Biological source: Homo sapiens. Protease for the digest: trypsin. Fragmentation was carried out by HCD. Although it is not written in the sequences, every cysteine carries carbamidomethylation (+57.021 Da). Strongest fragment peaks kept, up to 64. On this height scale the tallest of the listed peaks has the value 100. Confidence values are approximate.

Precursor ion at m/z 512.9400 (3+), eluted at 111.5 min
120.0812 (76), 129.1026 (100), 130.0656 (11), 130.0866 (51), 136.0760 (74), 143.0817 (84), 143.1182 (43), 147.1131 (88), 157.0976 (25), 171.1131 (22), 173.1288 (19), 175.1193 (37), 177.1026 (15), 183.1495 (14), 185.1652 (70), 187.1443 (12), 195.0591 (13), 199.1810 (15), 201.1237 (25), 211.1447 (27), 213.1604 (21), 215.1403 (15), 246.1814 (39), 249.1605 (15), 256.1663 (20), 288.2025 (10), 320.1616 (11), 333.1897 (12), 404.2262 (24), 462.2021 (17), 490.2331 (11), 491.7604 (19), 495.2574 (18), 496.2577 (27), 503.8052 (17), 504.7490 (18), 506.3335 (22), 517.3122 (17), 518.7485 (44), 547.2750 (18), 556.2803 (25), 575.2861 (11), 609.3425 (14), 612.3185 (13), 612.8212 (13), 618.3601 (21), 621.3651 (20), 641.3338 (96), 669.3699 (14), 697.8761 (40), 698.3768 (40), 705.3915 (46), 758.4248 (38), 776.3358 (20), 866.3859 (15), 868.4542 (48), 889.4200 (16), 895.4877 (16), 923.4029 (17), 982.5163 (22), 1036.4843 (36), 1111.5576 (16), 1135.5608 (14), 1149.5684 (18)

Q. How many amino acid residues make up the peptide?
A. Peptide length = 13 residues.

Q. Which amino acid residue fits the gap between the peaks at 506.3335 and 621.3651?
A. The two peaks differ by 115.0316; this matches aspartate (D), residue mass 115.0269.

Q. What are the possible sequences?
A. (carb)-VLGIESHHDFLVK, 90%

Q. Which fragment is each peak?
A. 120.08 = imm F, 129.10 = y1-H2O, 130.09 = y1-NH3, 143.08 = b1, 147.11 = y1, 246.18 = y2, 256.17 = b2, 491.76 = y8^2+, 506.33 = y4, 547.28 = y9-H2O^2+, 556.28 = y9^2+, 612.82 = y10^2+, 621.37 = y5, 641.33 = y11^2+, 697.88 = y12^2+, 698.38 = y12^2+ iso1, 758.42 = y6, 895.49 = y7, 982.52 = y8, 1111.56 = y9